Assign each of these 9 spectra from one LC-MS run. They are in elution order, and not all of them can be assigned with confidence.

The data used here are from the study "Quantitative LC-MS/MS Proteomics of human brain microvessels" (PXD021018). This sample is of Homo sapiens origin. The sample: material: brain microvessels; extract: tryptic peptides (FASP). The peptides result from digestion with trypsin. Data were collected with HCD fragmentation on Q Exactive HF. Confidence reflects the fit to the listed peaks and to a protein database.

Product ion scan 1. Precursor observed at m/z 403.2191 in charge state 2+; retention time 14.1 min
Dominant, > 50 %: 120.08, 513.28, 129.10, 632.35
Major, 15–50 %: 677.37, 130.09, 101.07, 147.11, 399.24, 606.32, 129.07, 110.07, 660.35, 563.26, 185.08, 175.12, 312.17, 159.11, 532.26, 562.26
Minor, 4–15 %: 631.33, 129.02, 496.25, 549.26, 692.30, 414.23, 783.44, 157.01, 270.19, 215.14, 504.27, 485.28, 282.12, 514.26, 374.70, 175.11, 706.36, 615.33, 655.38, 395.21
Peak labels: [(110.07, "immonium H"), (159.11, "a2"), (175.11, "y2"), (312.17, "y3"), (631.33, "b6"), (706.36, "y7")]
Interpretation: VSGHLHVG - 45%

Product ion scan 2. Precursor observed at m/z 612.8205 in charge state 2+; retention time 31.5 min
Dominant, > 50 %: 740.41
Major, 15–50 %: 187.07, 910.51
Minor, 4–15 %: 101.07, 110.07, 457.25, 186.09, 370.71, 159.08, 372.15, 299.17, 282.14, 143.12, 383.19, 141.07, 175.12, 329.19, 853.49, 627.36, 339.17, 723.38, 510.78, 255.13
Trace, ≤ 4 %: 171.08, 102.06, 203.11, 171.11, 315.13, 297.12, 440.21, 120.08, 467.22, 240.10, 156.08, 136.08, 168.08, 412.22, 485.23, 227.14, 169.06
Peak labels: [(101.07, "immonium Q"), (102.06, "immonium E"), (110.07, "immonium H"), (143.12, "internal GL-CO"), (159.08, "a2"), (169.06, "b2-H2O"), (171.11, "internal GL"), (186.09, "internal QG"), (187.07, "b2"), (297.12, "b3-H2O"), (299.17, "internal QGL"), (315.13, "b3"), (370.71, "y7 2+"), (372.15, "b4"), (467.22, "b5-H2O"), (485.23, "b5"), (510.78, "y10-H2O 2+"), (723.38, "y7-NH3"), (740.41, "y7"), (853.49, "y8"), (910.51, "y9")]
Interpretation: GEQGLQGLTGHK - 80%

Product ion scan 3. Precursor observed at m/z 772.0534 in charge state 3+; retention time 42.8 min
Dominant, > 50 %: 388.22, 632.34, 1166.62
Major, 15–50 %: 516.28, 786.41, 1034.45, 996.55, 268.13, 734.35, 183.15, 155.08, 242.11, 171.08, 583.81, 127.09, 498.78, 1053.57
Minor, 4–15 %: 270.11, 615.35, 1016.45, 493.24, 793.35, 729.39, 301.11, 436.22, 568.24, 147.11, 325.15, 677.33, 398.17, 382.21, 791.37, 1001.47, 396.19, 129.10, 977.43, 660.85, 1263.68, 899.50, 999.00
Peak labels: [(129.10, "y1-H2O"), (147.11, "y1"), (301.11, "b4"), (632.34, "y14 2+"), (660.85, "y15 2+"), (1263.68, "y14")]
Interpretation: GDAGAPGPQGPSGAPGPQGPTGVTGPK at M+2 - 15%; or PADSQDVHELVLSKEDFEKK - 15%

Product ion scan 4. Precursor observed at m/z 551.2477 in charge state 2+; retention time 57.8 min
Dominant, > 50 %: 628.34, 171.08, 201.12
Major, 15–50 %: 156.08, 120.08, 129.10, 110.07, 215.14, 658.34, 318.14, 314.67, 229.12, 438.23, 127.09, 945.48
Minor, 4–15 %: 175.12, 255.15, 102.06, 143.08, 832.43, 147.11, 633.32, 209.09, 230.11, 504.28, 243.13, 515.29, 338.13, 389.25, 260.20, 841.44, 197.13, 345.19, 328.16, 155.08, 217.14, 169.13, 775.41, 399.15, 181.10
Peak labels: [(102.06, "immonium E"), (110.07, "immonium H"), (156.08, "y1"), (201.12, "a2"), (229.12, "b2"), (255.15, "y2")]
Interpretation: DLTQEMEVH - 40%

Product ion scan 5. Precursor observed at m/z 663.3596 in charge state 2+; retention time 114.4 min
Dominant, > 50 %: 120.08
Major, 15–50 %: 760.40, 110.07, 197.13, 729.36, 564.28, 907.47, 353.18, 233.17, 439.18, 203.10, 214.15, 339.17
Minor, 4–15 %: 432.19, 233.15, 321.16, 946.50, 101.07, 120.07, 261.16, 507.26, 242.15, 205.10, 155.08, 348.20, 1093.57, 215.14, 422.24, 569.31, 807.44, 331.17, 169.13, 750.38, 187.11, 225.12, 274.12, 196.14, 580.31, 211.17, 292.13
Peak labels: [(120.07, "y1"), (120.08, "immonium F"), (187.11, "b2"), (215.14, "y2-H2O"), (233.15, "y2"), (339.17, "internal SPGP"), (353.18, "internal PSPA"), (422.24, "internal PAGPV"), (507.26, "b6-H2O"), (569.31, "internal PAGPVF"), (750.38, "b9"), (946.50, "b11"), (1093.57, "b12")]
Interpretation: VSPGPSPAGPVFLT - 90%

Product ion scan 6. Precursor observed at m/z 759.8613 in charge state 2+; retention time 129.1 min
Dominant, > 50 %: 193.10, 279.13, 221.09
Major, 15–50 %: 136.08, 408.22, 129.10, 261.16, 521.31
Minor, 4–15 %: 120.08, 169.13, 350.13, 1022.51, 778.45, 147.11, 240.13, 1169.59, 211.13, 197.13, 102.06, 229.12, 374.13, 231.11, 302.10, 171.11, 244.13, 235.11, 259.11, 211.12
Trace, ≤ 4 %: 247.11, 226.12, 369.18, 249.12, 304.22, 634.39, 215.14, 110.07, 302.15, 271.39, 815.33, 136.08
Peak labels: [(102.06, "immonium E"), (120.08, "immonium F"), (129.10, "y1-H2O"), (136.08, "immonium Y"), (147.11, "y1"), (193.10, "a2"), (221.09, "b2"), (244.13, "y2-NH3"), (261.16, "y2"), (302.10, "internal DEG"), (350.13, "b3"), (408.22, "y3"), (521.31, "y4"), (634.39, "y5"), (778.45, "y7"), (1022.51, "y9"), (1169.59, "y10")]
Interpretation: GYEFDEGSIIFNK - 99%

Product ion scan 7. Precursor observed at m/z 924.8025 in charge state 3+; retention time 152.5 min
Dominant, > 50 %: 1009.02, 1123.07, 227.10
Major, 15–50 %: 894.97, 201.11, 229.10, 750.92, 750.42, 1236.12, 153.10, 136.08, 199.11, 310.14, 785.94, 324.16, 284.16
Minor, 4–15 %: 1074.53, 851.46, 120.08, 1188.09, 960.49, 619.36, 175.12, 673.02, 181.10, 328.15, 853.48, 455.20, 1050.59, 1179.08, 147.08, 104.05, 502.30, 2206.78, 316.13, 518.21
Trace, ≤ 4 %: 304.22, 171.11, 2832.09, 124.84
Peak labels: [(104.05, "immonium M"), (120.08, "immonium F"), (171.11, "internal TP-CO"), (175.12, "y1"), (181.10, "internal TP-H2O"), (199.11, "internal TP"), (201.11, "internal PM-CO"), (227.10, "internal PE"), (229.10, "internal PM"), (284.16, "b3-H2O"), (310.14, "internal TPE-H2O"), (316.13, "internal PMS"), (324.16, "internal PEP"), (328.15, "internal TPE"), (455.20, "internal PEPM"), (518.21, "internal PMSMA"), (619.36, "y5"), (750.42, "y13 2+"), (750.92, "y13 2+ iso1"), (785.94, "y14 2+"), (851.46, "y15 2+"), (894.97, "y16 2+"), (960.49, "y17 2+"), (1009.02, "y18 2+"), (1074.53, "y19 2+"), (1123.07, "y20 2+"), (1179.08, "y21-NH3 2+"), (1236.12, "y22 2+")]
Interpretation: LSTPEPMPMSMAPITGENIRPFISR - 90%

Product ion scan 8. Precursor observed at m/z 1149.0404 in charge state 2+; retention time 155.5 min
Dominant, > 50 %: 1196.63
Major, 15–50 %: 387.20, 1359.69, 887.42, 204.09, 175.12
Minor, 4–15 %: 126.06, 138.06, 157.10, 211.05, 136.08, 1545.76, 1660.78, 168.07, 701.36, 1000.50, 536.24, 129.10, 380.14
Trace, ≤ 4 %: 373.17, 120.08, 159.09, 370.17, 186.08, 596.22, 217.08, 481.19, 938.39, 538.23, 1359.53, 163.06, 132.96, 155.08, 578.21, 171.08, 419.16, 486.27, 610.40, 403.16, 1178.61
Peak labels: [(129.10, "a2"), (136.08, "immonium Y"), (157.10, "b2"), (159.09, "immonium W"), (175.12, "y1"), (217.08, "internal TD"), (370.17, "y3-NH3"), (373.17, "b4"), (380.14, "internal TDY"), (387.20, "y3"), (403.16, "internal TDW"), (481.19, "internal TDYT"), (486.27, "y4"), (536.24, "b5"), (701.36, "y6"), (887.42, "y8"), (938.39, "b8"), (1000.50, "y9"), (1178.61, "y11-H2O"), (1196.63, "y11"), (1359.69, "y12"), (1545.76, "y13")]
Interpretation: GVTDYTDWYPVLGENTVPDR - 99%

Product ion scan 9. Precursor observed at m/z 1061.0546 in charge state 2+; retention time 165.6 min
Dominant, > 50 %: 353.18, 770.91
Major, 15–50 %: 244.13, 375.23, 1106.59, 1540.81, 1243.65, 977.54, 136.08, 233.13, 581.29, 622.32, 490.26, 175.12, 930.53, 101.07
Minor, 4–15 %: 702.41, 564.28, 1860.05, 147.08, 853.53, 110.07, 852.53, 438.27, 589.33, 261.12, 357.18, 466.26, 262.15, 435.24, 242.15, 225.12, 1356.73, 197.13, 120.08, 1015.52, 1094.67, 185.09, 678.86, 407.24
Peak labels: [(120.08, "immonium F"), (175.12, "y1"), (197.13, "b2"), (262.15, "y2"), (564.28, "y9-NH3 2+"), (622.32, "y10 2+"), (977.54, "b10"), (1015.52, "y8"), (1106.59, "b11"), (1243.65, "y10")]
Interpretation: VPADLAPVDVEFSFPKFSR - 40%